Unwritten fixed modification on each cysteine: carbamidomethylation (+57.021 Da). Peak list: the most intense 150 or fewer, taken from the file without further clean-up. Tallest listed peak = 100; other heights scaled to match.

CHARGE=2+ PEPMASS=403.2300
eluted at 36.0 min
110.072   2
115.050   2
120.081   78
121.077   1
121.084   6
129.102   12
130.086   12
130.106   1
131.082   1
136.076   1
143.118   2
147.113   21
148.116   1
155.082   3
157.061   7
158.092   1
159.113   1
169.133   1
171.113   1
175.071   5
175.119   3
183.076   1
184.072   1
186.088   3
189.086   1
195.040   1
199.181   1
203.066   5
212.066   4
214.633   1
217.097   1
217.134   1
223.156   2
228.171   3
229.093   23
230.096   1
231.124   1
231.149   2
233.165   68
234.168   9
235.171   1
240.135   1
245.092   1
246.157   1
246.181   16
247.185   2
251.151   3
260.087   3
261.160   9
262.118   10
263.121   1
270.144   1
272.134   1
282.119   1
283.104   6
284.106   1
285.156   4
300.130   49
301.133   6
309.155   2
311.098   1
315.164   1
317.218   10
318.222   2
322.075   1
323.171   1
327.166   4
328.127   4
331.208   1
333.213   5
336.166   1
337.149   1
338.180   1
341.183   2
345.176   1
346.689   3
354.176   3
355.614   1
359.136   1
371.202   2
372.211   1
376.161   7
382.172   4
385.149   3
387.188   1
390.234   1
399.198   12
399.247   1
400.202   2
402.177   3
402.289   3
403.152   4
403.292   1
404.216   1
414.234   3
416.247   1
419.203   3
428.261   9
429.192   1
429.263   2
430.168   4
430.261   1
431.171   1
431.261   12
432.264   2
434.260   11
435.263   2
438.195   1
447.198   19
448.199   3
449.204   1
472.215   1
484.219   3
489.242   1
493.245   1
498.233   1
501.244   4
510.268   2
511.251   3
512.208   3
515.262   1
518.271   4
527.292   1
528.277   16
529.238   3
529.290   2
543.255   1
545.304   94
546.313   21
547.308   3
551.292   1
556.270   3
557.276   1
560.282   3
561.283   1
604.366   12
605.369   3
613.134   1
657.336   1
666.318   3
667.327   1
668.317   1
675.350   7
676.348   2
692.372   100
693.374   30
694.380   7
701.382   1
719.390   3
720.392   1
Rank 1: LFNNAVK
Reliability: probable
Formula: C37H60N10O10; Precursor error: -4.9 ppm; Intensity explained: 75%; Order taken from the database: none
Fragment ions: immonium F = 120.081; immonium F M+1 = 121.084; y1-H2O = 129.102; y1-NH3 = 130.086; y1-H2O M+1 = 130.106; internal AV-CO = 143.118; y1 = 147.113; y1 M+1 = 148.116; internal NA-CO = 158.092; internal AV = 171.113; internal NA = 186.088; y2-H2O = 228.171; internal NN = 229.093; internal NN M+1 = 230.096; a2 = 233.165; a2 M+1 = 234.168; a2 M+2 = 235.171; y2 = 246.181; y2 M+1 = 247.185; b2 = 261.160; internal FN = 262.118; internal FN M+1 = 263.121; internal NAV = 285.156; internal NNA = 300.130; internal NNA M+1 = 301.133; y3 = 317.218; y3 M+1 = 318.222; y6-NH3(2+) = 338.180; y6(2+) = 346.689; internal FNN = 376.161; internal NNAV = 399.198; internal NNAV M+1 = 400.202; y4-NH3 = 414.234; y4 = 431.261; y4 M+1 = 432.264; internal FNNA = 447.198; internal FNNA M+1 = 448.199; internal FNNA M+2 = 449.204; b4-NH3 = 472.215; b4 = 489.242; y5-NH3 = 528.277; b5-NH3 = 543.255; y5 = 545.304; b5 = 560.282; b5 M+1 = 561.283; y6-NH3 = 675.350; y6-NH3 M+1 = 676.348; y6 = 692.372; y6 M+1 = 693.374; y6 M+2 = 694.380

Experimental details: The analysed material came from Homo sapiens. Fragmentation = HCD.